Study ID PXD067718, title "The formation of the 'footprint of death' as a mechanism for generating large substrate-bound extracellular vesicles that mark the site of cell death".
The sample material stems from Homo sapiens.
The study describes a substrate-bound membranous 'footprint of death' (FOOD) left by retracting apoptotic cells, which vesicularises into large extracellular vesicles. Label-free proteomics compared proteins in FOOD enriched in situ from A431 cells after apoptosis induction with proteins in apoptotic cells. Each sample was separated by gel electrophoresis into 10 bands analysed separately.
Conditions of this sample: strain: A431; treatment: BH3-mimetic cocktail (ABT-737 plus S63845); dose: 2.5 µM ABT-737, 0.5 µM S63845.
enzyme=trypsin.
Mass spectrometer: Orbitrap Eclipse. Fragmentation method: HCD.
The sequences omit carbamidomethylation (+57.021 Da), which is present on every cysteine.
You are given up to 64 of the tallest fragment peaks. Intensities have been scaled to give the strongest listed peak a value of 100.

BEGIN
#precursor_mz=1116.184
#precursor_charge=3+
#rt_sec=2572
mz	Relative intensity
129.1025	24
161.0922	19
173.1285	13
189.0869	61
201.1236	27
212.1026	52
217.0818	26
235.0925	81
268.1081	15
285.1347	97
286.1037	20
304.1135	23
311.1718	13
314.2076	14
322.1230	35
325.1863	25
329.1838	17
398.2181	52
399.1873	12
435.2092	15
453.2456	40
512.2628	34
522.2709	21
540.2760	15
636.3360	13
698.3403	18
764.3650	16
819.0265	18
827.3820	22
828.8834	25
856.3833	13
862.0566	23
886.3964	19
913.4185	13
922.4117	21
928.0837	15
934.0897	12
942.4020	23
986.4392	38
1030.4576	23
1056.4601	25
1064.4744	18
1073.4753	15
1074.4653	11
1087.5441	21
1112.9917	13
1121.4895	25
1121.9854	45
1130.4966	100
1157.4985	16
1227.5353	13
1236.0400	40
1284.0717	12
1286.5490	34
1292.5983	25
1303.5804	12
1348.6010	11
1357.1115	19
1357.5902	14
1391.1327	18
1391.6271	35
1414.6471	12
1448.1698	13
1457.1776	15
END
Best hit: FHINWEDNTEKLEDAESSNPNLQSLLSTD (0.99)
Modifications: none
Elemental formula: C143H216N38O55
Theoretical neutral mass: 3345.5273 Da
Matched intensity: 80%
Protein: Histone chaperone ASF1A (ASF1A, Q9Y294)
Protein's organism: Homo sapiens
Ions assigned: int ST-28 = 161.0922, int SL-28 = 173.1285, int ST = 189.0869, int SL = 201.1236, int NP = 212.1026, y2-18 = 217.0818, y2 = 235.0925, b2 = 285.1347, y3-18 = 304.1135, int LQS-18 = 311.1718, int SLL = 314.2076, y3 = 322.1230, int PNL = 325.1863, int LQS = 329.1838, b3 = 398.2181, y4 = 435.2092, int PNLQ = 453.2456, b4 = 512.2628, int PNLQS = 540.2760, b5 = 698.3403, b12(2+) = 764.3650, b6 = 827.3820, b13(2+) = 828.8834, b14(2+) = 886.3964, b15-17(2+) = 913.4185, b7 = 942.4020, b16(2+) = 986.4392, b8 = 1056.4601, b18-18(2+) = 1064.4744, b18(2+) = 1073.4753, y10 = 1087.5441, b19-18(2+) = 1121.4895, b19-17(2+) = 1121.9854, b19(2+) = 1130.4966, b9 = 1157.4985, b21-17(2+) = 1227.5353, b21(2+) = 1236.0400, b22-17(2+) = 1284.0717, b10 = 1286.5490, b22(2+) = 1292.5983, b24-18(2+) = 1391.1327, b24-17(2+) = 1391.6271, b11 = 1414.6471, b25-17(2+) = 1448.1698